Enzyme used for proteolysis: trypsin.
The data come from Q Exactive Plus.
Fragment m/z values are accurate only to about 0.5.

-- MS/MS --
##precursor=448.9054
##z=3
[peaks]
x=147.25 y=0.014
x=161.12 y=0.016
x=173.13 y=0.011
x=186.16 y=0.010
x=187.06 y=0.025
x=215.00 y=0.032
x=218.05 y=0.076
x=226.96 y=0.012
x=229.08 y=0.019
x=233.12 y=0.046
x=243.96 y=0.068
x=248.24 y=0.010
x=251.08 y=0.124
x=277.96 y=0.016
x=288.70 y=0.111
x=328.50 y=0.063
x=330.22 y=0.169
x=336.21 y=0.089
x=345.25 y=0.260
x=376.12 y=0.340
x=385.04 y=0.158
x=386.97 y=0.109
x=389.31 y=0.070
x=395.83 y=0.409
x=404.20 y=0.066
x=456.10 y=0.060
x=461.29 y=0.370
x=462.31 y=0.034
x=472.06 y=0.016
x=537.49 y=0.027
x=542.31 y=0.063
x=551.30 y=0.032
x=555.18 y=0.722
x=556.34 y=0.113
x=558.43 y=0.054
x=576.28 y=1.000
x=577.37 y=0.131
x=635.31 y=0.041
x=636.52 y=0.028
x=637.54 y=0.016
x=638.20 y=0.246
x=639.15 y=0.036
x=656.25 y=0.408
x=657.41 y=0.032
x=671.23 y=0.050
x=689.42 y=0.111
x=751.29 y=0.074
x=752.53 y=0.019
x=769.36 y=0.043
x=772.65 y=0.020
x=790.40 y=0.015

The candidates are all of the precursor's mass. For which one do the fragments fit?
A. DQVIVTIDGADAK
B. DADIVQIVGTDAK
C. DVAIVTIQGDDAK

The answer is A. Totals of matched b and y ions: 16 for A, 3 for B and 3 for C.

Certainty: very strong, 99%
Peak annotations: 218.05 -> y2; 404.20 -> y4; 461.29 -> y5; 576.28 -> y6; 288.70 -> y6++; 689.42 -> y7; 345.25 -> y7++; 395.83 -> y8++; 551.30 -> y11++; 243.96 -> b2; 456.10 -> b4; 555.18 -> b5; 656.25 -> b6; 328.50 -> b6++; 769.36 -> b7; 385.04 -> b7++; 671.23 -> y7-H2O; 336.21 -> y7-H2O++; 638.20 -> b6-H2O; 376.12 -> b7-H2O++; 556.34 -> b5 13C; 577.37 -> y6 13C; 639.15 -> b6-H2O 13C; 657.41 -> b6 13C